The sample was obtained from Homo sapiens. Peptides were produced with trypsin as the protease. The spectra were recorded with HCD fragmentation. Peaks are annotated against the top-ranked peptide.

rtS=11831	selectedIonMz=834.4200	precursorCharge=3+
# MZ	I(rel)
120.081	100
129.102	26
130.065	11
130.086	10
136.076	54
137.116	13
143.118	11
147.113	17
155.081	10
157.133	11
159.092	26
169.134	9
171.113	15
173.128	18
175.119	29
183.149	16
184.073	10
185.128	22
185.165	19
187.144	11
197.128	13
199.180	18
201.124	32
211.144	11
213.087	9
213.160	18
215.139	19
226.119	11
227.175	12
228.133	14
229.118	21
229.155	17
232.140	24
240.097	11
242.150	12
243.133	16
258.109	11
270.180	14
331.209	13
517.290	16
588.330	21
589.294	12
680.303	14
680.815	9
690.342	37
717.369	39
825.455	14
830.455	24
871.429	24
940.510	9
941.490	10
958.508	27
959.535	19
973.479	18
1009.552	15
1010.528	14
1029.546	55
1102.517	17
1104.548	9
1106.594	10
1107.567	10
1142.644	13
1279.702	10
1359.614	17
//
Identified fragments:
m/z 159.092: W immonium
m/z 175.119: y1
m/z 201.124: b3++
m/z 232.140: y2
m/z 331.209: y3
m/z 517.290: y4
m/z 588.330: y5
m/z 589.294: b5
m/z 680.303: b11++
m/z 690.342: b6
m/z 717.369: y6
m/z 830.455: y7
m/z 940.510: y8-H2O
m/z 941.490: y8-NH3
m/z 958.508: y8
m/z 973.479: b8
m/z 1029.546: y9
m/z 1102.517: b9
m/z 1142.644: y10
m/z 1359.614: b11
Interpretation: RLMGMTPWEQELAQLEAWVGR - 0.99
Modified residues: none
Elemental formula: C111H173N31O31S2
Bonds covered: 15 of 20
From protein: Rho guanine nucleotide exchange factor 1 (ARHGEF1, Q92888)
Taxon: Homo sapiens
Observed mass: 2500.238 Da